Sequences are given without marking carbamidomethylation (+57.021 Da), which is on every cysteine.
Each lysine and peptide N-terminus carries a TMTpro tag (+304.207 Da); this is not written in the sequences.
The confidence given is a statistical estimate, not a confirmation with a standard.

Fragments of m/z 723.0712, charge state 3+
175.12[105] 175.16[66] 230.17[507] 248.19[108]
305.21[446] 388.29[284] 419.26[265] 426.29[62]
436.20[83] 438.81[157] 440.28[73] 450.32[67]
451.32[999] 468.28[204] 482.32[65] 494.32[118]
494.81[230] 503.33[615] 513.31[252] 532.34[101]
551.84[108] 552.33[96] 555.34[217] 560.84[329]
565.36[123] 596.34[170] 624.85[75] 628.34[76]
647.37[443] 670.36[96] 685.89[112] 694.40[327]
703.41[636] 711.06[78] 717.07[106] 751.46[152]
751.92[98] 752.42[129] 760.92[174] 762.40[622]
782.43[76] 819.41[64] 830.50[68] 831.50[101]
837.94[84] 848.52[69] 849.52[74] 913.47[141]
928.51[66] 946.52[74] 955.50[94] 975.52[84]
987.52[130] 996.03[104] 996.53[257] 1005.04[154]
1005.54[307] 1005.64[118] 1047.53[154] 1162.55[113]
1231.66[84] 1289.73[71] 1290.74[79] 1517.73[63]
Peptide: NLDDGIDDERLRK
Match confidence: firm
Close rivals: none found
Elemental formula: C79[13C]14H157N23[15N]4O31 | Calculated monoisotopic mass: 2166.1890 Da | Error: +1.3 ppm | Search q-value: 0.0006 | Measured neutral mass: 2166.192 Da | Stretches of unproven order: I6-D7, R10-R12
Peak annotations:
451.32,y1
438.81,y4 2+
1005.64,y5
503.33,y5 2+
560.84,y6 2+
703.41,y9 2+
760.92,y10 2+
419.26,b1
532.34,b2
647.37,b3
762.40,b4
819.41,b5
1047.53,b7
1162.55,b8
494.32,y5-H2O 2+
494.81,y5-NH3 2+
551.84,y6-H2O 2+
552.33,y6-NH3 2+
694.40,y9-H2O 2+
751.92,y10-H2O 2+
717.07,parent-H2O 3+
426.29,int RLR
555.34,int ERLR
305.21,tag ion
752.42,y10-H2O 2+ M+1

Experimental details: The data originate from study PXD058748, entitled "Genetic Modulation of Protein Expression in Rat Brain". The sample was sourced from Rattus norvegicus. Sample details: material: whole brain. Proteolysis was carried out with trypsin. Fragment spectra were generated by HCD and measured on Orbitrap Fusion.